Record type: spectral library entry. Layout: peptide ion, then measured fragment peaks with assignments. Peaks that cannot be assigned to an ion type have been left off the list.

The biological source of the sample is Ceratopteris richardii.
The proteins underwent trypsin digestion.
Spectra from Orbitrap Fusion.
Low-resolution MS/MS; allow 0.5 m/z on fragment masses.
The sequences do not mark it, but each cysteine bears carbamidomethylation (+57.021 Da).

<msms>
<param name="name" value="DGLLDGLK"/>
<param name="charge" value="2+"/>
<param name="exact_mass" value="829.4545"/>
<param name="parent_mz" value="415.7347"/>
<ms2>
  <Peak mz="147.13" int="31" label="y1"/>
  <Peak mz="258.13" int="133" label="a3"/>
  <Peak mz="286.13" int="327" label="b3"/>
  <Peak mz="317.35" int="58" label="y3"/>
  <Peak mz="329.64" int="145" label="y6²⁺"/>
  <Peak mz="381.16" int="121" label="b4-H2O"/>
  <Peak mz="399.18" int="594" label="b4"/>
  <Peak mz="400.14" int="50" label="b4+i"/>
  <Peak mz="406.72" int="484" label="prec-H2O²⁺"/>
  <Peak mz="432.27" int="306" label="y4"/>
  <Peak mz="433.27" int="68" label="y4+i"/>
  <Peak mz="514.21" int="46" label="b5"/>
  <Peak mz="545.23" int="1000" label="y5"/>
  <Peak mz="546.25" int="365" label="y5+i"/>
  <Peak mz="658.42" int="115" label="y6"/>
  <Peak mz="666.41" int="45" label="b7-H2O"/>
  <Peak mz="684.28" int="66" label="b7"/>
</ms2>
</msms>
Match probability: 99%